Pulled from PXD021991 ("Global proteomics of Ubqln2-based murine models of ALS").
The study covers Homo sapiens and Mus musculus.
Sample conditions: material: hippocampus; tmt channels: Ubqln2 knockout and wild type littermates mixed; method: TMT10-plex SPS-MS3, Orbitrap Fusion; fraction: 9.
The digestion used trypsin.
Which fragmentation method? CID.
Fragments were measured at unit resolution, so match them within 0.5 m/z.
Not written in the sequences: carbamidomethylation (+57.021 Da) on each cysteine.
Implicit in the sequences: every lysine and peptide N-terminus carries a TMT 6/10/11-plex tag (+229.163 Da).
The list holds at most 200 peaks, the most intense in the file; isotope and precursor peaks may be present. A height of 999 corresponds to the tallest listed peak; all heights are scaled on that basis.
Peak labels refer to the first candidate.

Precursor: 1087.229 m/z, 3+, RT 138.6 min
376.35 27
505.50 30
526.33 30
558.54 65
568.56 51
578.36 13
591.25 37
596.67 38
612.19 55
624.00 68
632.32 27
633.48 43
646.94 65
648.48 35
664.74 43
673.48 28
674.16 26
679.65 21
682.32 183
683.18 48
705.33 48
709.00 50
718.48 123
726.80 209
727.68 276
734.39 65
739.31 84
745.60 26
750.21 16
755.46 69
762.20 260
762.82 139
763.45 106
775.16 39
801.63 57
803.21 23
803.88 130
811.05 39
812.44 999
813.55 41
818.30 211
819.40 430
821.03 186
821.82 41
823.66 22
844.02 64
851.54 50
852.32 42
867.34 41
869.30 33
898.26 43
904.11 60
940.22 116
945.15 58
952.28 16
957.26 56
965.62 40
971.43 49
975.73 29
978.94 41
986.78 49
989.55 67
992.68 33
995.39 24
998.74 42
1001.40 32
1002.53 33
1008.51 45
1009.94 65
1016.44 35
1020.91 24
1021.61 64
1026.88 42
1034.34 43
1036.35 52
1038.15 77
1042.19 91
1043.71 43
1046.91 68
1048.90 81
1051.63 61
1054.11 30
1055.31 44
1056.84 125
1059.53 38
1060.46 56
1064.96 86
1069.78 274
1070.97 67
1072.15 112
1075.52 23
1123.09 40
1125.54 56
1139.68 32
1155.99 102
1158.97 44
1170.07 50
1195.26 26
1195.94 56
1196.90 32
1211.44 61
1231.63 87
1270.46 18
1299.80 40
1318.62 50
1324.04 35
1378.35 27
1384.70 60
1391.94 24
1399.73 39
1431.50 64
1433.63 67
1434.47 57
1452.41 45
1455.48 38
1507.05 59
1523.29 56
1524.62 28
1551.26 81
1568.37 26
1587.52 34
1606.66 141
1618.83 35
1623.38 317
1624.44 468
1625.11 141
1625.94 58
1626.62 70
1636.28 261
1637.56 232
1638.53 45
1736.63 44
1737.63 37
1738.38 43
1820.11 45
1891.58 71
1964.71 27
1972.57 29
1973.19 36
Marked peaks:
* 376.35 = y1+ +K
* 578.36 = y3+ +TT
* 851.54 = y6+ +DGT
* 1051.63 = y8+ +SL
* 812.44 = y14++
* 940.22 = y17++ +AAL
* 734.39 = b6+
* 989.55 = b9+ +SPA
* 726.80 = b14++
* 762.20 = b15++ +A
* 819.40 = b16++ +L
* 1069.78 = b21++
* 718.48 = y5-H2O+
Best hit: VSSSSGSPAFSSAAALPPGSYASLDGTTTK (high)
Molecular formula: C136[13C]8H229N33[15N]2O50 | Monoisotopic mass: 3258.6662 Da | Matched intensity: 25% | Species: Mus musculus | Neutral mass: 3258.665 Da | Order not shown by the fragments: V1-G6, S7-A9, F10-A13, P17-Y21, S23-L24, D25-T27